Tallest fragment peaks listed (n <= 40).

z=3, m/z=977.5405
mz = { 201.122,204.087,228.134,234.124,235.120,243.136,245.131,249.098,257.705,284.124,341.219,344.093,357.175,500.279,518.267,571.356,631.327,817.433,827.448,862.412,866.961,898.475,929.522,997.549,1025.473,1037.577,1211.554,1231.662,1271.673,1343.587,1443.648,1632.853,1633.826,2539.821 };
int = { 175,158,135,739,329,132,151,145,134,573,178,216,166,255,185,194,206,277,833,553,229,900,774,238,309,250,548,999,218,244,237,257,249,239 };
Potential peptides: {"NFKQDLINLLVTQATPHVAPVMPLDR": 0.90}
Molecular formula: C132H216N36O37S
Calculated mass: 2929.5848 Da
Mass error: +5.1 ppm
Explained intensity: 49%
Cleavages seen: 8 of 25
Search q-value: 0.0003
Observed mass: 2929.600 Da
Fragment ions:
| m/z | ion |
|---|---|
| 201.12 | int. VT |
| 228.13 | int. IN |
| 234.12 | a(2) |
| 235.12 | int. PH |
| 341.22 | int. LIN |
| 357.18 | int. QDL |
| 500.28 | y(4) |
| 518.27 | b(4) |
| 631.33 | y(5) |
| 827.45 | y(7) |
| 898.48 | y(8) |
| 997.55 | y(9) |
| 1231.66 | y(11) |
| 1632.85 | y(15) |

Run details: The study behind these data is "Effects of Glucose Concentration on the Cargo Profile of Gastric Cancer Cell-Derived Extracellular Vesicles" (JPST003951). The sample was taken from Mus musculus. Digestion enzyme: trypsin. Spectrometer: Q Exactive.